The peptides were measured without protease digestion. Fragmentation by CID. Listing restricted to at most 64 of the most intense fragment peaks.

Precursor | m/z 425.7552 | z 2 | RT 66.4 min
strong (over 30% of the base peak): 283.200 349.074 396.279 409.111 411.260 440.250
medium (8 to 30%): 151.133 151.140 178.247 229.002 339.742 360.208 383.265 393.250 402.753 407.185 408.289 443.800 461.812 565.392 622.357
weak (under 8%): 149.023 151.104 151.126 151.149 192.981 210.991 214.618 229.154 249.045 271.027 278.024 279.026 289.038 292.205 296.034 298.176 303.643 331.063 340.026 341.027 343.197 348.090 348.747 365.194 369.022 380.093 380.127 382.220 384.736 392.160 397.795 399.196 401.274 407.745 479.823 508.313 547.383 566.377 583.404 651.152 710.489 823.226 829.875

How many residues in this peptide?
A total of 9 residues.

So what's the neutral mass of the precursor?
849.496 Da, i.e. (m/z − 1.00728) × 2.

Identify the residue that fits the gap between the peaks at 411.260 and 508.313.
Delta = 97.053; match: proline (P) (residue mass 97.053).

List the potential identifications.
{"LPSLPGGPL": "95%"}

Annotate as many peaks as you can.
ion	m/z
y2+	229.154
y4+	343.197
y5+	440.250
b3+	298.176
b4+	411.260
b5+	508.313
b7+	622.357
b4-H2O+	393.250
a4+	383.265

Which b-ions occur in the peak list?
b3, b4, b5 and b7.

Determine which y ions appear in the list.
y2, y4 and y5.

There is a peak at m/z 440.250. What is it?
The peak at m/z 440.250 is y5+: the last 5 residues (PGGPL), charge 1+.

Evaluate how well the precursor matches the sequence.
The deviation from the calculated m/z of 425.7553 is -0.2 ppm.